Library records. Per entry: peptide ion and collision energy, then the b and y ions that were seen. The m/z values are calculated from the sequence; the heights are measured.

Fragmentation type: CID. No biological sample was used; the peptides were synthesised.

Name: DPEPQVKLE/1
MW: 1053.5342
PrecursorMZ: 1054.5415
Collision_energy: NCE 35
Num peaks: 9
389.239 1 y3
488.308 2 y4
567.241 2 b5
666.309 9 b6
713.419 31 y6
794.404 4 b7
842.462 2 y7
907.488 12 b8
939.515 100 y8

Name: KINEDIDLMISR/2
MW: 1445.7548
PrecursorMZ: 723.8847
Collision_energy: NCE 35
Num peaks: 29
242.186 5 b2
262.151 8 y2
356.229 8 b3
357.195 3 b6 2+
375.235 11 y3
424.239 5 y7 2+
471.251 5 b8 2+
485.272 8 b4
506.276 19 y4
536.771 3 b9 2+
546.274 8 y9 2+
593.313 11 b10 2+
600.299 30 b5
603.295 8 y10 2+
619.360 73 y5
636.829 5 b11 2+
659.837 27 y11 2+
713.383 19 b6
734.387 38 y6
828.410 43 b7
847.471 43 y7
941.494 5 b8
962.498 49 y8
1072.534 11 b9
1091.540 27 y9
1185.618 8 b10
1205.583 100 y10
1272.650 5 b11
1318.667 38 y11

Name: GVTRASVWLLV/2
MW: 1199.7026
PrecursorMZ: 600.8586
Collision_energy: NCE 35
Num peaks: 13
231.170 7 y2
344.254 3 y3
414.246 1 b4
472.290 2 y8 2+
485.777 28 b9 2+
522.814 1 y9 2+
530.334 13 y4
542.319 100 b10 2+
572.315 5 b6
671.383 15 b7
857.463 10 b8
970.547 20 b9
1083.631 1 b10

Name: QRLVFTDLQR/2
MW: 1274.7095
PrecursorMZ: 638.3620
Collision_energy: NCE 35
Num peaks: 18
285.167 5 b2
303.178 2 y2
398.251 2 b3
416.262 97 y3
430.735 1 b7 2+
487.277 3 b8 2+
497.319 5 b4
531.289 4 y4
574.333 3 y9 2+
632.336 6 y5
644.388 2 b5
745.436 3 b6
779.405 15 y6
860.462 100 b7
878.473 10 y7
973.547 7 b8
991.557 22 y8
1101.605 12 b9

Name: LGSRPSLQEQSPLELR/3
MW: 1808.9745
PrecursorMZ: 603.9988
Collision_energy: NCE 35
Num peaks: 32
258.145 1 b3
288.203 11 y2
314.195 15 y5 2+
356.211 2 b7 2+
357.711 6 y6 2+
414.246 5 b4
417.246 5 y3
420.240 22 b8 2+
421.740 3 y7 2+
484.762 26 b9 2+
486.261 4 y8 2+
530.330 5 y4
548.791 52 b10 2+
550.291 5 y9 2+
592.307 100 b11 2+
598.331 2 b6
627.382 66 y5
697.375 3 b13 2+
698.875 3 y12 2+
711.415 10 b7
714.414 42 y6
761.897 11 b14 2+
776.926 1 y13 2+
818.439 5 b15 2+
820.442 5 y14 2+
839.473 14 b8
842.473 14 y7
848.952 7 y15 2+
968.516 6 b9
971.516 10 y8
1096.575 3 b10
1183.607 4 b11

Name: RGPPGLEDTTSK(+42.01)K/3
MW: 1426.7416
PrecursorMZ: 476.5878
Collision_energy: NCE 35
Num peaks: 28
147.113 3 y1
214.130 1 b2
253.153 1 y4 2+
289.674 12 b6 2+
303.676 5 y5 2+
311.183 1 b3
317.218 5 y2
354.195 18 b7 2+
361.190 11 y6 2+
404.250 20 y3
408.235 3 b4
411.709 10 b8 2+
425.711 8 y7 2+
462.233 45 b9 2+
465.257 100 b5
482.253 1 y8 2+
505.298 26 y4
512.757 13 b10 2+
556.273 3 b11 2+
559.290 3 y10 2+
578.341 25 b6
606.346 11 y5
607.817 5 y11 2+
641.325 12 b12 2+
707.383 11 b7
721.373 15 y6
822.410 4 b8
850.415 5 y7

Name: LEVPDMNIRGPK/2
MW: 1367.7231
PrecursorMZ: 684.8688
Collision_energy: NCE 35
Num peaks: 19
243.134 15 b2
244.166 3 y2
301.187 3 y3
342.202 5 b3
408.231 7 y7 2+
457.288 4 y4
465.745 2 y8 2+
514.271 100 y9 2+
554.282 7 b5
563.805 82 y10 2+
570.372 3 y5
611.816 2 b11 2+
628.327 5 y11 2+
815.456 17 y7
930.483 4 y8
1027.535 49 y9
1068.551 3 b9
1125.572 2 b10
1126.604 4 y10